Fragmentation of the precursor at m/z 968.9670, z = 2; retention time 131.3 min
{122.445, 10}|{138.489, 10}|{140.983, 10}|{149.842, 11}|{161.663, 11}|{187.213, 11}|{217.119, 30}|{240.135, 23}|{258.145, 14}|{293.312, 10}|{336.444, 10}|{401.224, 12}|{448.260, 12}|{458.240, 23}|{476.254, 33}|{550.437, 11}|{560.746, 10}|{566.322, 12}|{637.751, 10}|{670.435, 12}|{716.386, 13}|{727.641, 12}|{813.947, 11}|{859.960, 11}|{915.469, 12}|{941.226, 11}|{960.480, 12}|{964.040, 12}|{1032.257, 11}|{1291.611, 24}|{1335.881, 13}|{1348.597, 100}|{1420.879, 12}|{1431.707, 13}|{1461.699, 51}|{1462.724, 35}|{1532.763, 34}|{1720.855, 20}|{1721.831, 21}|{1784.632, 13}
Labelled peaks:
ion	m/z
y2	217.119
y8	915.469
y12	1348.597
y13	1461.699
b3	258.145
b5	476.254
b3-H2O	240.135
b5-H2O	458.240
Rank 1: GSIFAIGDC[Carbamidomethyl]TFHPGLFPT
P(correct): 75%
Close rivals: something unlisted, probability 25%
Precursor neutral mass: 1935.919 Da

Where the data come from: The sample originates from Saccharomyces cerevisiae. Digestion protease: trypsin. Spectra from LTQ Orbitrap Elite, fragmentation method HCD.